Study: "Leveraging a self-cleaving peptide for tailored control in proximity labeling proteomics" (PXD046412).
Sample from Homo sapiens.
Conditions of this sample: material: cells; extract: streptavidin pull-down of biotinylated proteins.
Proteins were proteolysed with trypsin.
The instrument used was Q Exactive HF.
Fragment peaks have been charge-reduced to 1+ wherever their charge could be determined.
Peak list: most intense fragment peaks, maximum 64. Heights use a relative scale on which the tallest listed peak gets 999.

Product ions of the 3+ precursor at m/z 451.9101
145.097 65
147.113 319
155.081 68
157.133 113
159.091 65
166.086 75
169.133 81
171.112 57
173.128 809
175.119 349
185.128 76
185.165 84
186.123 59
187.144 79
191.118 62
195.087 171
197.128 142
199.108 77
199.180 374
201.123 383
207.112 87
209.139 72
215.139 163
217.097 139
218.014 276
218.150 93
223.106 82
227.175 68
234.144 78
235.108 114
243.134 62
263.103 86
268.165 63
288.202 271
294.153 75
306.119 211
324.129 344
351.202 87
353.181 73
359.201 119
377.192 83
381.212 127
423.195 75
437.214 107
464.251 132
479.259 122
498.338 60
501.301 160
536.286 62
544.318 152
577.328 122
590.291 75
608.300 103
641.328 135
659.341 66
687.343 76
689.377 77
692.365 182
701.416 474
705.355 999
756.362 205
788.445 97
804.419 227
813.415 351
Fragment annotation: 705.355 y7, 199.180 a2, 324.129 int EGH, 147.113 y1, 804.419 y8, 306.119 int EGH-H2O, 479.259 y5, 437.214 int LEGH, 608.300 y6, 351.202 y3, 687.343 y7-H2O, 590.291 y6-H2O, 294.153 int GHV, 423.195 int EGHV, 353.181 y7++, 227.175 b2
Candidates, best first:
#1 LLEGHVPEGAGFK [almost certain, 99%]
Formula: C62H96N16O18; Precursor error: -0.3 ppm; Explained intensity: 32%; Bond coverage: 7 of 12; From protein: Protein AHNAK2 (AHNAK2, Q8IVF2); Position in protein: 1231-1243; Species: Homo sapiens